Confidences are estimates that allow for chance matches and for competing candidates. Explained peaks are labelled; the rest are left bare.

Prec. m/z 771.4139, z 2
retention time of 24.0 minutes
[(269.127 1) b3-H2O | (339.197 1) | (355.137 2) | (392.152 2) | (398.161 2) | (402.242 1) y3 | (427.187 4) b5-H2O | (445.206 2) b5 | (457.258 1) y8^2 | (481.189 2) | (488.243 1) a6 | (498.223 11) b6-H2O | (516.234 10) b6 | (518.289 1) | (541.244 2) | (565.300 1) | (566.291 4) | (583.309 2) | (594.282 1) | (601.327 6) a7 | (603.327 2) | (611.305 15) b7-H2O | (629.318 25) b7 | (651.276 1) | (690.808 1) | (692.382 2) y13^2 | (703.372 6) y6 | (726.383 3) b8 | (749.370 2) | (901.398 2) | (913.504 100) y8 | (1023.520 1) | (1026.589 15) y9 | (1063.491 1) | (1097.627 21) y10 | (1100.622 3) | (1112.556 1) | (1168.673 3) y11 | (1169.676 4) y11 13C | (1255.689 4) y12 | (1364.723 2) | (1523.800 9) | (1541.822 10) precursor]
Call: GTQSAAIPLTAEQVR
Assignment confidence: 99%
Molecular formula: C65H112N20O23; Monoisotopic mass: 1540.8209 Da; Precursor mass error: -5.0 ppm; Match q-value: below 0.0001; Source protein: PPM-type phosphatase domain-containing protein (PDIGIT_LOCUS11490, A0A9W4XXS0); Location: 78-92; Taxon: Periconia digitata; Order not shown by the fragments: G1-T2, T10-E12, Q13-R15

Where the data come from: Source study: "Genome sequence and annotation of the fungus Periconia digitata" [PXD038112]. The sample under study is from Periconia digitata. The sample: strain: Y3 (CNCM I-4278); material: mycelium. The protease used was trypsin. The peptides were measured on timsTOF Pro.